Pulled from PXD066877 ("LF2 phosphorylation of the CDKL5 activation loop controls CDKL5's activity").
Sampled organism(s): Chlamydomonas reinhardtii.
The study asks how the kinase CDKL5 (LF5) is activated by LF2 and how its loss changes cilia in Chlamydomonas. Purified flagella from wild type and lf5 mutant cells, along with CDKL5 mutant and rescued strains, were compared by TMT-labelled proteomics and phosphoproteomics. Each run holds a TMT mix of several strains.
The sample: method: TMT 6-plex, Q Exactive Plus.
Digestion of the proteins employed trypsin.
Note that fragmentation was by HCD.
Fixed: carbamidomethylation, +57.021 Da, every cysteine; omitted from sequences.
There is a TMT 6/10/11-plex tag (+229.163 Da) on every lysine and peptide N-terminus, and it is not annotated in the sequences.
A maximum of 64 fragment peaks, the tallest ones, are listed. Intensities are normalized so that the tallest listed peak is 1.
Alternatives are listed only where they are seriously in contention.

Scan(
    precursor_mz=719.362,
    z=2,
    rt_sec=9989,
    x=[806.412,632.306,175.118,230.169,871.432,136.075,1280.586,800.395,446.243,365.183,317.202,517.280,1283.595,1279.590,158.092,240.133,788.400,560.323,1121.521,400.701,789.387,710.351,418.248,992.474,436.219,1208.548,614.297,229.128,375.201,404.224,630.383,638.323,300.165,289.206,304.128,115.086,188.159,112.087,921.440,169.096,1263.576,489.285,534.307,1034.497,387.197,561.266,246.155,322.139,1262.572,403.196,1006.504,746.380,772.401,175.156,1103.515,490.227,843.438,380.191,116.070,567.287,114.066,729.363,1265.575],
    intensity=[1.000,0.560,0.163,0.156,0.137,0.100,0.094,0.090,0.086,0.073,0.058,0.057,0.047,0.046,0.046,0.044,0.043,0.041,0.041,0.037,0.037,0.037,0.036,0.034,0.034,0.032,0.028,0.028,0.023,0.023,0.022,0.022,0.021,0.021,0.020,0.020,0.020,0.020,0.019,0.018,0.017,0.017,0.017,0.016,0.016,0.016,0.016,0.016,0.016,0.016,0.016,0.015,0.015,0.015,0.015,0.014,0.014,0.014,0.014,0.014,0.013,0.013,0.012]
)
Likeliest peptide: SEADPAAYSAAR [99%]
Molecular formula: C58[13C]4H97N16[15N]O22; Matched intensity: 84%; Bonds covered: 11 of 11; Source protein: Dynein heavy chain (CHLRE_01g021950v5, A0A2K3E6A9); Protein positions: 4289-4300; Protein's organism: Chlamydomonas reinhardtii; Neutral mass: 1436.709 Da; Stretches of unproven order: none
Annotated peaks:
- imm R-NH3, 112.087
- imm Y, 136.075
- y1-NH3, 158.092
- PA internal, 169.096
- y1, 175.118
- y2-NH3, 229.128
- whole tag, 230.169
- PAA internal, 240.133
- y2, 246.155
- a1, 289.206
- y3-NH3, 300.165
- AYS-H2O internal, 304.128
- b1, 317.202
- AYS internal, 322.139
- y4-NH3, 387.197
- PAAY internal, 403.196
- y4, 404.224
- a2, 418.248
- b2, 446.243
- a3, 489.285
- PAAYS internal, 490.227
- b3, 517.280
- y11 2+, 561.266
- y5, 567.287
- b4-H2O, 614.297
- b4, 632.306
- y6, 638.323
- prec-H2O 2+, 710.351
- b5, 729.363
- a6, 772.401
- y8-H2O, 788.400
- y8-NH3, 789.387
- b6, 800.395
- y8, 806.412
- a7, 843.438
- b7, 871.432
- y9, 921.440
- y10, 992.474
- a8, 1006.504
- b8, 1034.497
- b9-H2O, 1103.515
- b9, 1121.521